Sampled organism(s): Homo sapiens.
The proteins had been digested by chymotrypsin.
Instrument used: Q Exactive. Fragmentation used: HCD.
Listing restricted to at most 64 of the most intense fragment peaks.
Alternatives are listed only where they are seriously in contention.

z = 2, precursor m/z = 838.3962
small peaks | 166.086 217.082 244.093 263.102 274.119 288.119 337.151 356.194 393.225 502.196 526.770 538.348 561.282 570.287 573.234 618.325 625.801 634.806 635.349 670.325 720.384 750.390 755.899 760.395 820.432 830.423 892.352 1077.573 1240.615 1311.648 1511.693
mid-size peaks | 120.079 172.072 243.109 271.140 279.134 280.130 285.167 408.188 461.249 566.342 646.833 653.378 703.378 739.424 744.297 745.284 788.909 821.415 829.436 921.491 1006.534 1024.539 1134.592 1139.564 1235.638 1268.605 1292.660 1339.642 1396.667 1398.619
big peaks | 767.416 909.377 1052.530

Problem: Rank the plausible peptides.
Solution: {"AGRAPISNPGMSEAGNF": "high, 99%"}

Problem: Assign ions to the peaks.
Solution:
- imm. F, 120.08
- y1+, 166.09
- internal GN, 172.07
- internal SE, 217.08
- internal AGN, 243.11
- y2-NH3+, 263.10
- y2+, 280.13
- b3+, 285.17
- internal SEA, 288.12
- y3+, 337.15
- y4+, 408.19
- b10++, 461.25
- internal PGMSE, 502.20
- b11++, 526.77
- a6+, 538.35
- b12-H2O++, 561.28
- b6+, 566.34
- b12++, 570.29
- internal PGMSEA, 573.23
- b13-H2O++, 625.80
- b13++, 634.81
- b7+, 653.38
- b14++, 670.33
- a8+, 739.42
- b8-NH3+, 750.39
- b8+, 767.42
- y9-NH3+, 892.35
- y9+, 909.38
- b10+, 921.49
- a11+, 1024.54
- b11+, 1052.53
- b12+, 1139.56
- a13+, 1240.62
- b13+, 1268.61
- a14+, 1311.65
- b14+, 1339.64
- b15+, 1396.67

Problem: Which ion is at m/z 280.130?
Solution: At m/z 280.130: y2+, corresponding to the last 2 residues (NF), charge 1+.

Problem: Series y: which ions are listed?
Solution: y1, y2, y3, y4 and y9.

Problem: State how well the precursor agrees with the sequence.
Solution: theoretical_mz=838.3965; error=-0.3 ppm.